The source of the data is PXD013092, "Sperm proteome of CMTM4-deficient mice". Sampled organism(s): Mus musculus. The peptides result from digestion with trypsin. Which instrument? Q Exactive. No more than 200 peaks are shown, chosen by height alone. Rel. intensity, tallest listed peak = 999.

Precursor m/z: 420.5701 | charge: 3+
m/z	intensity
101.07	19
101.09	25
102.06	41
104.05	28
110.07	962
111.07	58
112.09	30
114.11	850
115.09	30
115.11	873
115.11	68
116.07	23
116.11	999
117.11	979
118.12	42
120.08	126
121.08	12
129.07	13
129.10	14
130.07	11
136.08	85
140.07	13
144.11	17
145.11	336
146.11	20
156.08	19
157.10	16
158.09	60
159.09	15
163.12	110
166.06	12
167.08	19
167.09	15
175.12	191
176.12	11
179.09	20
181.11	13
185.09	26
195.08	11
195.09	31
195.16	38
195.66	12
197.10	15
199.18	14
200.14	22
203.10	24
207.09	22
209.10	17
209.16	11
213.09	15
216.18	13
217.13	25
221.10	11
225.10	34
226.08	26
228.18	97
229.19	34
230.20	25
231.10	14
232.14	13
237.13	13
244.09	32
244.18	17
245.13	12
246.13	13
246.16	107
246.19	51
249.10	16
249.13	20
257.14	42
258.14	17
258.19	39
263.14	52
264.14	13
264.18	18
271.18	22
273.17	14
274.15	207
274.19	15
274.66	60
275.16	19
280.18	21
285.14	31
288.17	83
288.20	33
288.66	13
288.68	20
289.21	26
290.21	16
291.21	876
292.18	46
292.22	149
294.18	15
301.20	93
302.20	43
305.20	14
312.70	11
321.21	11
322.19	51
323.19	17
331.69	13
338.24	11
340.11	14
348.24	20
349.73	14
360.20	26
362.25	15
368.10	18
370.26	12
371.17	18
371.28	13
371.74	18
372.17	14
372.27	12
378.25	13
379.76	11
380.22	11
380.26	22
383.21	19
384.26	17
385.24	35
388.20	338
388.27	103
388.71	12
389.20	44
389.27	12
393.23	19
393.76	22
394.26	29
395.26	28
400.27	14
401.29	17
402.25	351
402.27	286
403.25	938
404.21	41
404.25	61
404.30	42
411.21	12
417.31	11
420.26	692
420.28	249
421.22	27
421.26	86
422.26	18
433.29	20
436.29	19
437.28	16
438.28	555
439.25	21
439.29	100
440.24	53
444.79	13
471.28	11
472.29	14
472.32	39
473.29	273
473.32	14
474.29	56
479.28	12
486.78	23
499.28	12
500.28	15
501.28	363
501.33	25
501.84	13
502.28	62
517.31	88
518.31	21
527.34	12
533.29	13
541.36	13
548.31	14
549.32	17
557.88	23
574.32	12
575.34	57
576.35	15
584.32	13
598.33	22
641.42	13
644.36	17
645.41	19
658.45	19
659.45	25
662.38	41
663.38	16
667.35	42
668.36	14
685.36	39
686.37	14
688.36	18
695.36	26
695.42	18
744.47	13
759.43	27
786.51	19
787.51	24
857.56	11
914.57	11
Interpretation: (itraq4)-ENLPSHFK(itraq4)
Probability: 99%
PTMs: an iTRAQ 4-plex tag on the N-terminus and an iTRAQ 4-plex tag on K8
Molecular formula: C52[13C]6H90N14[15N]2O15
Precursor mass error: -2.3 ppm
Explained intensity: 60%
Backbone bonds with an ion: 7 of 7
Protein match: Phosphatidylinositol 5-phosphate 4-kinase type-2 gamma (Pip4k2c, Q91XU3)
Location: 92-99
Neutral mass: 1258.688 Da
Residues whose order the peaks leave open: none
What each peak is:
- E immonium, 102.06
- H immonium, 110.07
- H immonium isotope, 111.07
- tag reporter, 114.11
- tag reporter, 115.11
- tag reporter, 115.11
- tag reporter, 116.11
- tag reporter, 117.11
- tag reporter isotope, 118.12
- F immonium, 120.08
- F immonium isotope, 121.08
- whole tag, 145.11
- whole tag isotope, 146.11
- PS-CO internal, 157.10
- PS-H2O internal, 167.08
- PS internal, 185.09
- SH-CO internal, 197.10
- SH-H2O internal, 207.09
- SH internal, 225.10
- a(1), 246.16
- HF-CO internal, 257.14
- HF-CO internal isotope, 258.14
- b(1), 274.15
- y(1)-NH3, 274.19
- HF internal, 285.14
- y(3)^2+, 288.17
- y(3)^2+ isotope, 288.68
- y(1), 291.21
- y(1) isotope, 292.22
- y(4)^2+, 331.69
- a(2), 360.20
- b(2)-NH3, 371.17
- SHF internal, 372.17
- y(5)^2+, 380.22
- b(2), 388.20
- b(2) isotope, 389.20
- y(2), 438.28
- y(2) isotope, 439.29
- a(3), 473.29
- a(3) isotope, 474.29
- b(3), 501.28
- b(3) isotope, 502.28
- y(3), 575.34
- y(3) isotope, 576.35
- b(4), 598.33
- y(4)-H2O, 644.36
- y(4), 662.38
- y(4) isotope, 663.38
- b(5)-H2O, 667.35
- b(5)-H2O isotope, 668.36
- b(5), 685.36
- b(5) isotope, 686.37
- y(5), 759.43